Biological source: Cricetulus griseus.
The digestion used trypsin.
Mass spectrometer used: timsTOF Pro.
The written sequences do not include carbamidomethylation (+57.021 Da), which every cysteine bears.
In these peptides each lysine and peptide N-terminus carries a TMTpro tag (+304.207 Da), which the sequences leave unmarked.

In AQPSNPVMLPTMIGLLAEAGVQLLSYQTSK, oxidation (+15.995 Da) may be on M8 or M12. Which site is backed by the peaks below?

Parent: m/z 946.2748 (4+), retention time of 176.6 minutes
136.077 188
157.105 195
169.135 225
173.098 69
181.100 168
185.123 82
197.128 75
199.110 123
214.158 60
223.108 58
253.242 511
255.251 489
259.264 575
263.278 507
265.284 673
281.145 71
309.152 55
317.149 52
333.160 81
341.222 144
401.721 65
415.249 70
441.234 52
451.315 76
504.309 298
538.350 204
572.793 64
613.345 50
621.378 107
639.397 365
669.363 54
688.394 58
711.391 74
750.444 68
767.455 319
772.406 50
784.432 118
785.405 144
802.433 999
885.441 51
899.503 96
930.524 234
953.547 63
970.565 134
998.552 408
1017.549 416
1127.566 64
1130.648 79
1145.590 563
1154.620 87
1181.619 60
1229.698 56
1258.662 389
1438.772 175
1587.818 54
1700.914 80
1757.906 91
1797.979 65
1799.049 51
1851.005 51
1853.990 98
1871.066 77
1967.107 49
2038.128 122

Placement on M8 fits b8 at 1145.590 and b9 at 1258.662; placement on M12 does not. M8 bears the modification, and the peptide is AQPSNPVM[+15.9949]LPTMIGLLAEAGVQLLSYQTSK.

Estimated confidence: 0.99
What each peak is: y1 at 451.315 | y2 at 538.350 | y3 at 639.397 | y4 at 767.455 | y5 at 930.524 | y6 at 1017.549 | y7 at 1130.648 | b2 at 504.309 | b4 at 688.394 | b5 at 802.433 | b6 at 899.503 | b7 at 998.552 | b8 at 1145.590 | b9 at 1258.662 | b12 at 1587.818 | b13 at 1700.914 | b14 at 1757.906 | y3-H2O at 621.378 | b5-H2O at 784.432 | b5-NH3 at 785.405 | b8-H2O at 1127.566 | b11-H2O at 1438.772 | b15-NH3 at 1853.990 | b17-NH3 at 2038.128 | a7 at 970.565 | internal PV at 197.128 | Imm-Y at 136.077